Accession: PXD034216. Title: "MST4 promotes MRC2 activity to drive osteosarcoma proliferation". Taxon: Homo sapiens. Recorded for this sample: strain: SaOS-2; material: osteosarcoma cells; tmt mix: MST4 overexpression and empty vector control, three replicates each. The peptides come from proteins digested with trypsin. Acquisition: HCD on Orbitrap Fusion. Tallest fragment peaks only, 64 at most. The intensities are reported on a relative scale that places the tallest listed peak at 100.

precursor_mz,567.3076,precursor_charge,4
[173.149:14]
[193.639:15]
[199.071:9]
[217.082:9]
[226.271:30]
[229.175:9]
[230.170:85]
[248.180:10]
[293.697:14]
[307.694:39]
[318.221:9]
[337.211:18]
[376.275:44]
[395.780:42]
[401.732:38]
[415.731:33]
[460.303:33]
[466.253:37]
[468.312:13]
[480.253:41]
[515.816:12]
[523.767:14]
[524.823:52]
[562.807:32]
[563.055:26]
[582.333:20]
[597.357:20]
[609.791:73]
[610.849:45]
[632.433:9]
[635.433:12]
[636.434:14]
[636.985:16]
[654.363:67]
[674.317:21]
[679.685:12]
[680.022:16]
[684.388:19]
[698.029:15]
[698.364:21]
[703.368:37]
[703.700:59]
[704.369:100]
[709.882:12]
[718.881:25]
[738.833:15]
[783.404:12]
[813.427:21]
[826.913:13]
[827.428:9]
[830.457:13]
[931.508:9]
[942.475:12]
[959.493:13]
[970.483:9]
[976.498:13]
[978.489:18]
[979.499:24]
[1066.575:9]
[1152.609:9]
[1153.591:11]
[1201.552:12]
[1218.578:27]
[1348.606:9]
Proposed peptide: (+229.16)-RVESEESGDEEGK(+229.16)K(+229.16)
Estimated probability: 99%
Competing matches: -
PTMs: a TMT 6/10/11-plex tag on the N-terminus, a TMT 6/10/11-plex tag on K13 and a TMT 6/10/11-plex tag on K14; Formula: C86[13C]12H163N22[15N]3O35; Calculated mass: 2265.2057 Da; Intensity explained: 61%; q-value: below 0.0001; Protein: Protein phosphatase 1 regulatory subunit 7 (PPP1R7, Q15435); Protein's organism: Homo sapiens; Precursor neutral mass: 2265.201 Da
Ions assigned: {"193.639": "b1++", "199.071": "int(ES-H2O)", "217.082": "int(ES)", "230.170": "intact tag", "307.694": "b3++", "376.275": "y1", "395.780": "y3++", "415.731": "b5++", "460.303": "y4++", "468.312": "b2-NH3", "480.253": "b6++", "515.816": "y5-H2O++", "523.767": "b7++", "524.823": "y5++", "562.807": "prec-H2O++++", "563.055": "prec-NH3++++", "582.333": "y6++", "597.357": "b3-NH3", "609.791": "b9++", "610.849": "y7++", "654.363": "y8++", "674.317": "b10++", "684.388": "b4-NH3", "709.882": "y9-H2O++", "718.881": "y9++", "738.833": "b11++", "783.404": "y10++", "813.427": "b5-NH3", "826.913": "y11++", "830.457": "b5", "931.508": "a6", "942.475": "b6-NH3", "959.493": "b6", "1201.552": "b9-NH3", "1218.578": "b9"}